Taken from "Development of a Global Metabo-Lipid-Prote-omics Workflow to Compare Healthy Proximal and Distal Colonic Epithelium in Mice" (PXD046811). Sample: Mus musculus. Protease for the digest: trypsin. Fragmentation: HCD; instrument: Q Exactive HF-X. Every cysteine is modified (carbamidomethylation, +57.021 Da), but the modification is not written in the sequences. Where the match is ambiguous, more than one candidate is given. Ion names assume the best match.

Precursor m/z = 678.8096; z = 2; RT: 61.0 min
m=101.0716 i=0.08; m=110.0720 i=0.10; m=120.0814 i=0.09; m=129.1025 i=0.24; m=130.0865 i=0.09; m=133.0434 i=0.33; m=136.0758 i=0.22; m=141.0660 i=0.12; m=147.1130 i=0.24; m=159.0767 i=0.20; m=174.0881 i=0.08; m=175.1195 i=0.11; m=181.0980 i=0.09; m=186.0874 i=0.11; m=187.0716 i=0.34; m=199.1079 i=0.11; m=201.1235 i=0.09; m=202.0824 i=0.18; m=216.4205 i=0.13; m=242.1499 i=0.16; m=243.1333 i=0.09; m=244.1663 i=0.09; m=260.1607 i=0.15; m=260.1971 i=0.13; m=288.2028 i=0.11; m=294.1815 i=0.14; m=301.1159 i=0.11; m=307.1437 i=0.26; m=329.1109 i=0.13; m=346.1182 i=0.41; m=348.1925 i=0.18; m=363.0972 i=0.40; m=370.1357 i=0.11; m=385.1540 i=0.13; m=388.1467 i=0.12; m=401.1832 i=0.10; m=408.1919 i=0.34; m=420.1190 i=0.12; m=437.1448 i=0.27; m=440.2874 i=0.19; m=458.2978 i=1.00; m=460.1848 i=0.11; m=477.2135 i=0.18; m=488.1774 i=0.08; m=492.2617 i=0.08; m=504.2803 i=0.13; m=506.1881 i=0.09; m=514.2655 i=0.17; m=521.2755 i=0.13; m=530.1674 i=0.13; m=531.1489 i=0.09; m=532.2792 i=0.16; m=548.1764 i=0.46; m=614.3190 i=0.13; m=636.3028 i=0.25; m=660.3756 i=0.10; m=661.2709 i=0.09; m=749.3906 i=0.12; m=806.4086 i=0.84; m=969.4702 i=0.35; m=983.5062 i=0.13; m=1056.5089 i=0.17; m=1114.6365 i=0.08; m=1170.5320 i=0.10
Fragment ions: y1-H2O (129.1025); y1-NH3 (130.0865); imm C(cam) (133.0434); imm Y (136.0758); y1 (147.1130); a2 (159.0767); b2 (187.0716); b3 (301.1159); y2 (307.1437); b4-H2O (370.1357); b4 (388.1467); y3 (408.1919); y4 (521.2755); y5 (636.3028); y6 (749.3906); y7 (806.4086); y8 (969.4702); y9 (1056.5089)
Best hit: GENSYGLDITCK (secure, 99%)
Modifications: only the fixed ones
Chemical formula: C56H89N15O22S
Error: +1.4 ppm
Explained intensity: 38%
Bond coverage: 10 of 11
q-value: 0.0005
Precursor neutral mass: 1355.605 Da